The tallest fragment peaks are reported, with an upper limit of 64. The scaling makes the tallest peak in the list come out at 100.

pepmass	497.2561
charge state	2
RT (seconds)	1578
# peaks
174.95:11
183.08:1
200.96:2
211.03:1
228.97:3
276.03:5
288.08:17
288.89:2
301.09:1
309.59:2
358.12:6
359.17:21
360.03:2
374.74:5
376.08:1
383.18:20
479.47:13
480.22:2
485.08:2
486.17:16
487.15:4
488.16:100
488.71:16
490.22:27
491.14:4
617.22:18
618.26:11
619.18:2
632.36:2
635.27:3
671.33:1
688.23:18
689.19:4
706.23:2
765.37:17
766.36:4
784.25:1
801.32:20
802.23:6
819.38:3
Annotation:
174.95	b2+ or y1+
288.08	b3+
359.17	b4+
360.03	b4+ iso1
617.22	y5-H2O+
635.27	y5+
688.23	y6-H2O+
801.32	b8-H2O+
802.23	b8-H2O+ iso1
Proposed sequence: SSLAELM(+15.99)AR
How sure: 98%
Modified residues: oxidation on M7
Elemental formula: C40H72N12O15S
Theoretical neutral mass: 992.4961 Da
Precursor error: +1.6 ppm
Explained intensity: 29%
Backbone bonds with an ion: 2 of 8
Protein: Protein WWC3 (WWC3, Q9ULE0)
Location: 1080-1088
Taxon: Homo sapiens
Neutral mass: 992.498 Da

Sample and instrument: Sampled organism(s): Homo sapiens. Sample details: material: blood serum; extract: polymeric IgA1 fraction. Proteolysis: trypsin. The peptides were measured on LTQ Orbitrap Velos. Fragment masses are of low resolution, good to about 0.5 m/z.